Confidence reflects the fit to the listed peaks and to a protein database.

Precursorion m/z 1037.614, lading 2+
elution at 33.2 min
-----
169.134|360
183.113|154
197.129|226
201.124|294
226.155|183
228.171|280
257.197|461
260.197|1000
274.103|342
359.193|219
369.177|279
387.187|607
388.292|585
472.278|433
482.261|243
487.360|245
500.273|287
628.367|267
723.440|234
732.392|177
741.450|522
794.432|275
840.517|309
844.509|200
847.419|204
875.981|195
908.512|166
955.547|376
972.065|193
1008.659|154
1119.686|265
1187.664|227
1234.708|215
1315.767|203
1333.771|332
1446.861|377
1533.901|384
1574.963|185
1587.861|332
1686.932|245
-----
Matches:
1. LSEGLKLVDKFLEDVKKL [99%]
Modified residues: none
Molecular formula: C96H164N22O28
Calculated mass: 2073.2085 Da
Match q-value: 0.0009
Organism: Homo sapiens
Observed mass: 2073.213 Da
Labelled peaks: 260.197: y2 | 387.187: b4 | 388.292: y3 | 741.450: b7 | 257.197: internal KK | 472.278: a5 | 1446.861: y12 | 955.547: b9 | 274.103: internal SEG | 1333.771: y11 | 1587.861: b14 | 840.517: b8 | 201.124: b2 | 500.273: b5 | 228.171: internal VK | 369.177: b4-H2O | 794.432: b14++ | 628.367: b6 | 1119.686: y9 | 487.360: y4 | 1686.932: b15 | 482.261: b5-H2O | 723.440: b7-H2O | 359.193: a4 | 1234.708: y10 | 1315.767: y11-H2O | 844.509: y7 | 972.065: b17++ | 1574.963: y13 | 183.113: b2-H2O

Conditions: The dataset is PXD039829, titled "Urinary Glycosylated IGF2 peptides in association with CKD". The biological material was derived from Homo sapiens. The experiment did not involve protease digestion of the sample.